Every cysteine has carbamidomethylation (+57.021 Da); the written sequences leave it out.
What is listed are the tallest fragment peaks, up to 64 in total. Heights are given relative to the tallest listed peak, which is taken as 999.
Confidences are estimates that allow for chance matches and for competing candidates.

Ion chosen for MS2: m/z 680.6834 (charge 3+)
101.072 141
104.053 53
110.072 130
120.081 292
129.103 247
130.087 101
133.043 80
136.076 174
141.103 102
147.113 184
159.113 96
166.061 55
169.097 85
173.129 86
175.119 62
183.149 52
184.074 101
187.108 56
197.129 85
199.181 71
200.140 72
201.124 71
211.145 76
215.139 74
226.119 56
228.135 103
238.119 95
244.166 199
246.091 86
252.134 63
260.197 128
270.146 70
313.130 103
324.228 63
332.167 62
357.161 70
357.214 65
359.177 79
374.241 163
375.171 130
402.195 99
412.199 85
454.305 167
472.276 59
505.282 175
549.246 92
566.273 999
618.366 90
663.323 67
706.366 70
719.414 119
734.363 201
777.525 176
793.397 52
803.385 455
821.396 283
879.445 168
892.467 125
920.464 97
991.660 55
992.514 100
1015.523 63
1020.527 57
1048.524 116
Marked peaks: imm Q (101.072), imm M (104.053), imm F (120.081), y1-18 (129.103), y1-17 (130.087), imm C(cam) (133.043), int PA-28 (141.103), y1 (147.113), int SV-28 (159.113), int PA (169.097), int SV (187.108), int TL-18 (197.129), int VQ-28 (200.140), int TL (215.139), int VQ (228.135), int MN (246.091), y2 (260.197), b5^2 (332.167), int LCT-18 (357.161), y3-17 (357.214), int LMN (359.177), y3 (374.241), int LCT (375.171), b7-18^2 (402.195), y4 (505.282), b4-17 (549.246), b4 (566.273), y5 (618.366), b5 (663.323), a6 (706.366), y6 (719.414), b6 (734.363), a7 (793.397), b7-18 (803.385), b7 (821.396), y7 (879.445), a8 (892.467), b8 (920.464), precursor^2 (1020.527), b9 (1048.524)
Best candidate: RFFDPASVQLCTLMNIK
Confidence in the match: 0.99
Modifications: only the fixed ones
Share of listed intensity explained: 72%
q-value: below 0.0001
Protein match: biotin synthase (bio-1, Q7RXK2)
Observed mass: 2039.028 Da

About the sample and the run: The sample was sourced from Neurospora crassa. Conditions of this sample: strain: FGSC 2489; genotype: wild type; medium: Vogel's salts, pre-grown on 2% sucrose; treatment: D-galacturonic acid + L-rhamnose; dose: 1 mM each; time: 2 minute. Enzyme used for proteolysis: trypsin. Spectra were acquired on Q Exactive.